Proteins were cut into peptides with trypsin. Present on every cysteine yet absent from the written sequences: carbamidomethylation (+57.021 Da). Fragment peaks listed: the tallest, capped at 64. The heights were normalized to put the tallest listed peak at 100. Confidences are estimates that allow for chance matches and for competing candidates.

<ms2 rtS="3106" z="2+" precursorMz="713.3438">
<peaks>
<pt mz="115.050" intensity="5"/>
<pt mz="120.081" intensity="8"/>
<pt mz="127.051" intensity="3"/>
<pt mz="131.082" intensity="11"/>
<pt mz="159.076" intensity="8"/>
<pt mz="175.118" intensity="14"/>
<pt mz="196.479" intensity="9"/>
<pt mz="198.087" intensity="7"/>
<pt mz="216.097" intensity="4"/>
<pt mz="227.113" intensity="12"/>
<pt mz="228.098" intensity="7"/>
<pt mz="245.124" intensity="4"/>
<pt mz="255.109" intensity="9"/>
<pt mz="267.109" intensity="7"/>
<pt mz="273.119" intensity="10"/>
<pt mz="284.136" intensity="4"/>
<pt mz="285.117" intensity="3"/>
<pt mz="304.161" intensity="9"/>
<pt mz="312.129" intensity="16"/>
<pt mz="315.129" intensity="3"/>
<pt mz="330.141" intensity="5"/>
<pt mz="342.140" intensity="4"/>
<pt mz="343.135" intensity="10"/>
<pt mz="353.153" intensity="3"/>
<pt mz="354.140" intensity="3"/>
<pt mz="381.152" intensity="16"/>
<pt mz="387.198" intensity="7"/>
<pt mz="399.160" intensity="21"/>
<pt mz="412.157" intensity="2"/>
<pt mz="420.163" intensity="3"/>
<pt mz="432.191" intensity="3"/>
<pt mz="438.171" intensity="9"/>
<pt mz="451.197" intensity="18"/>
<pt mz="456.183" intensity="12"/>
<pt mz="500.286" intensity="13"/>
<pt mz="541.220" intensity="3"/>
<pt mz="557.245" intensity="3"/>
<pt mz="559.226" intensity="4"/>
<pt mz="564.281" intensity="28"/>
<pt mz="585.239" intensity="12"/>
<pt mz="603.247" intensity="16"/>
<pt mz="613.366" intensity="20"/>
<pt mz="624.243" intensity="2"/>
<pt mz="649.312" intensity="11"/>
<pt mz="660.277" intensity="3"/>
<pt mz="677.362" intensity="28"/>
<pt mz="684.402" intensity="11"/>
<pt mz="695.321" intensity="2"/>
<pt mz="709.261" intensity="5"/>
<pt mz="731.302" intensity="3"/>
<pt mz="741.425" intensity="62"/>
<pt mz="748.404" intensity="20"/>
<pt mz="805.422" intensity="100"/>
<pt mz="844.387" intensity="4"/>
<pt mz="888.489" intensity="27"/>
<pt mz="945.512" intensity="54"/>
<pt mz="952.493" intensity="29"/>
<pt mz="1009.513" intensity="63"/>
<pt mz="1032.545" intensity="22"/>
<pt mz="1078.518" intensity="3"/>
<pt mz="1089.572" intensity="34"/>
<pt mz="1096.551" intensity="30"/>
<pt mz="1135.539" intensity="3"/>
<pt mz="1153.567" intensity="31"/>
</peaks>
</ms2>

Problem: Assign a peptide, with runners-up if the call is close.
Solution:
1. GGGTGSGFGALLM[Oxidation]ER (confident)

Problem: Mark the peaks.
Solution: {"115.050": "b2", "120.081": "imm F", "131.082": "int. GT-CO", "159.076": "int. GT", "175.118": "y1", "198.087": "int. GGT-H2O", "216.097": "int. GGT", "245.124": "a4", "255.109": "b4-H2O", "273.119": "b4", "304.161": "y2", "312.129": "b5-H2O", "330.141": "b5", "387.198": "y3-CH4SO", "399.160": "b6-H2O", "451.197": "y3", "456.183": "b7-H2O", "500.286": "y4-CH4SO", "564.281": "y4", "603.247": "b8-H2O", "613.366": "y5-CH4SO", "660.277": "b9-H2O", "677.362": "y5", "684.402": "y6-CH4SO", "731.302": "b10-H2O", "741.425": "y7-CH4SO", "748.404": "y6", "805.422": "y7", "844.387": "b11-H2O", "888.489": "y8-CH4SO", "945.512": "y9-CH4SO", "952.493": "y8", "1009.513": "y9", "1032.545": "y10-CH4SO", "1089.572": "y11-CH4SO", "1096.551": "y10", "1153.567": "y11"}

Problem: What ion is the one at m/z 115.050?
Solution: The peak at m/z 115.050 is b2: the first 2 residues (GG), charge 1+.